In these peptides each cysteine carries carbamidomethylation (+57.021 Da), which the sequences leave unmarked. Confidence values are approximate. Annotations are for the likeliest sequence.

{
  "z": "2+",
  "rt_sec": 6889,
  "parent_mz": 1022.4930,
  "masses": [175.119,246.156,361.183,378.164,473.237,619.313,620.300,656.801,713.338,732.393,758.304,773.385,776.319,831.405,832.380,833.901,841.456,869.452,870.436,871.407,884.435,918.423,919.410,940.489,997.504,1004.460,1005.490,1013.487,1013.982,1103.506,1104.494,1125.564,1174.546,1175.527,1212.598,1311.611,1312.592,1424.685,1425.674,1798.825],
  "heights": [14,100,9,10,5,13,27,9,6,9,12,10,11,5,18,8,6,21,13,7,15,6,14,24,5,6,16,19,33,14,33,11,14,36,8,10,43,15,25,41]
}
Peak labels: 246.16: y2; 1312.59: y13; 1798.83: b17; 1175.53: y12; 1104.49: y11; 1013.98: p-NH3 2+; 620.30: y6; 1425.67: y14; 940.49: b8; 869.45: b7; 1013.49: p-H2O 2+; 832.38: y8; 1424.69: b13; 884.44: y17 2+; 919.41: y9; 175.12: y1; 619.31: b5; 1125.56: b10; 378.16: b3; 732.39: b6; 361.18: y3; 656.80: y13 2+; 833.90: y16 2+; 1212.60: b11; 713.34: y14 2+; 841.46: a7; 473.24: b4-H2O; 997.50: b9
Leading candidate: FETLQLHAGQSPDSATN[Deamidated]AR, probability 99%
Chemical formula: C86H134N26O32; Error: +2.8 ppm; Order not shown by the fragments: F1-E2, L4-Q5, P12-D13, S14-T16

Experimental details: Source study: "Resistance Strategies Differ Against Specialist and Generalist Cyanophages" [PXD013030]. Recorded for this sample: organism: Synechococcus; treatment: uninfected. Proteins were subjected to digestion with trypsin. The instrument in this experiment was Q Exactive; ions were fragmented by HCD.